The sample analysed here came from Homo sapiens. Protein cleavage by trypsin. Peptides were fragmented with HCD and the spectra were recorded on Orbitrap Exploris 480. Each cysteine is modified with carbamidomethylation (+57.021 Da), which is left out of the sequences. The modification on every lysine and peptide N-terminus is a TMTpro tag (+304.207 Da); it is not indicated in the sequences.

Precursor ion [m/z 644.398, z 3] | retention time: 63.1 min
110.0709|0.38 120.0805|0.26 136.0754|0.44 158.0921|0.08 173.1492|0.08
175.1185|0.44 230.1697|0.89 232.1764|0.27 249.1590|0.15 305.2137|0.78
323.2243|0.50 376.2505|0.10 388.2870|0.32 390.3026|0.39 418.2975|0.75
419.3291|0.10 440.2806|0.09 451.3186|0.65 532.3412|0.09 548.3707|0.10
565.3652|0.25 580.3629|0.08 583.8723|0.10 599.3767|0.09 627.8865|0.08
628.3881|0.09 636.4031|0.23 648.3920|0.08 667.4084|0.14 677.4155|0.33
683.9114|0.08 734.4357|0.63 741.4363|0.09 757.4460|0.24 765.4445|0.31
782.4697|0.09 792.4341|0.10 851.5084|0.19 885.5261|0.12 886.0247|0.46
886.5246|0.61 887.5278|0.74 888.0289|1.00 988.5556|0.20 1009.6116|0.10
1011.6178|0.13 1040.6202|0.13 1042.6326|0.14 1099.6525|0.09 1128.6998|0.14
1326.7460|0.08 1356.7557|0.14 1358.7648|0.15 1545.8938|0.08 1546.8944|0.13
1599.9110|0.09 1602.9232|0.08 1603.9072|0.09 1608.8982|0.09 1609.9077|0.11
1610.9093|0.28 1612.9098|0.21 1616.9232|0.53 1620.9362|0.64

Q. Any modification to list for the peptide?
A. Yes. Modification entry: deamidation on Q8.

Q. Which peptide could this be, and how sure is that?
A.
* IFAEKGPQ(deam)K 0.99

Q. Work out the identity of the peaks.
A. 451.3186 is y1 | 580.3629 is y2 | 677.4155 is y3 | 734.4357 is y4 | 583.8723 is y5^2 | 648.3920 is y6^2 | 683.9114 is y7^2 | 757.4460 is y8^2 | 418.2975 is b1 | 565.3652 is b2 | 636.4031 is b3 | 765.4445 is b4 | 599.3767 is b5^2 | 627.8865 is b6^2 | 667.4084 is b7-H2O^2 | 390.3026 is a1 | 120.0805 is immonium F | 305.2137 is cleaved tag | 628.3881 is b6^2+i